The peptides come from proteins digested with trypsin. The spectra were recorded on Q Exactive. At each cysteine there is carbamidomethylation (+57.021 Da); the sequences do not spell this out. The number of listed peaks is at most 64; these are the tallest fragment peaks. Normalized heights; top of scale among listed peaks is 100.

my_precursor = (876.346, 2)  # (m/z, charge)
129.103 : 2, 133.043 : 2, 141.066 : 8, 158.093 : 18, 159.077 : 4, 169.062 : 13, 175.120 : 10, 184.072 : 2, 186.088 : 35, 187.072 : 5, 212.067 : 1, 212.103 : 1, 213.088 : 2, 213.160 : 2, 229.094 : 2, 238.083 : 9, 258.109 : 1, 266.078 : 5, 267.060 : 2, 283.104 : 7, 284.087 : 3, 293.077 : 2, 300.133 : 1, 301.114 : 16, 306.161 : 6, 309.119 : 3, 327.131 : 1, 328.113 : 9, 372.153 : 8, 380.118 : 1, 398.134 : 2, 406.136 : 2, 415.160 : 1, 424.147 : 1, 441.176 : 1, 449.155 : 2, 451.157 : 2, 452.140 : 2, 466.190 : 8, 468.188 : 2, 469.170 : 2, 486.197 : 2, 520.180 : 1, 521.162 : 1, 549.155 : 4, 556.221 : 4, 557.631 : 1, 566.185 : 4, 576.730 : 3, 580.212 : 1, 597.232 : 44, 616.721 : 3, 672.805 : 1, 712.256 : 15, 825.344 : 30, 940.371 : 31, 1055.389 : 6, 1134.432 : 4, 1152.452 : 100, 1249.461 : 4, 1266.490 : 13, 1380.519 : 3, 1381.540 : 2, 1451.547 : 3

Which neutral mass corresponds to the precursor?
In daltons, 1750.677, from (m/z − 1.00728) × 2.

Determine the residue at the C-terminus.
Arginine, i.e. R.

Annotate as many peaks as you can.
y1 +R = 175.120, y2 +M = 306.161, y3 +C = 466.190, y4 +M = 597.232, y5 +D = 712.256, y6 +L = 825.344, y7 +D = 940.371, y8 +D = 1055.389, y9 +P = 1152.452, y9++ = 576.730, y10 +N = 1266.490, b2 +NA = 186.088, b3 +D = 301.114, b4 +A = 372.153, b5 +N = 486.197, y4-NH3 = 580.212, y9-H2O = 1134.432, y10-NH3 = 1249.461, b2-NH3 = 169.062, b3-H2O = 283.104, b3-NH3 = 284.087, b5-H2O = 468.188, b5-NH3 = 469.170, a2 = 158.093, internal-AD-CO = 159.077, internal-AD = 187.072, internal-NP = 212.103, internal-PD = 213.088, internal-NN = 229.094, internal-ADA = 258.109, internal-ANN = 300.133, internal-NPD = 327.131, internal-PDD = 328.113, internal-DANN = 415.160, internal-NNPD = 441.176, imm C(cam) = 133.043

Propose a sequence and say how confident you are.
#1 NADANNPDDLDMCMR (99%)

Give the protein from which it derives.
Choline/ethanolamine kinase (TPHV1_100007, A0A0B7GT37, Treponema phagedenis), residues 402 to 416; it is shared, with other genes numbering 1.